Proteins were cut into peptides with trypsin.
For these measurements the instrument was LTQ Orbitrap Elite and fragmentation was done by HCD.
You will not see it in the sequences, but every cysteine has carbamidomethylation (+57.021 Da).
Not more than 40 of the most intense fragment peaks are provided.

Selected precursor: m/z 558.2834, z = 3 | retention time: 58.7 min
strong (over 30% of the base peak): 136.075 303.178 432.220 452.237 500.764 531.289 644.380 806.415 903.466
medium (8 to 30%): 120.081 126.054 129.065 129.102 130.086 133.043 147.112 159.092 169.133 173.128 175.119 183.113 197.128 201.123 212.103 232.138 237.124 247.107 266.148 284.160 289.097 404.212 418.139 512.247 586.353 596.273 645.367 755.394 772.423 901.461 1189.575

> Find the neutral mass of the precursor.
Applying (m/z − 1.00728) × 3 yields 1671.828 Da.

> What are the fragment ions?
- 175.119: y1
- 232.138: y2
- 303.178: y3
- 432.220: y4
- 531.289: y5
- 266.148: y5 2+
- 644.380: y6
- 772.423: y7
- 901.461: y8
- 1189.575: y10
- 201.123: b2
- 755.394: y7-NH3
- 183.113: b2-H2O
- 173.128: a2
- 129.065: int AG
- 169.133: int PV-CO
- 197.128: int PV
- 284.160: int SPV
- 289.097: int CQ
- 418.139: int CQE
- 133.043: imm. C(cam)

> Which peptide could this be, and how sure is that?
ISSPVCQEQLVEAGR 99%

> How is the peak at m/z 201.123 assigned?
You are looking at b2 at m/z 201.123, which corresponds to the first 2 residues (IS), charge 1+.

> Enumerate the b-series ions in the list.
b2.

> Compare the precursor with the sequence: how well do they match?
Using the theoretical m/z of 558.2823, one obtains an error of +2.0 ppm.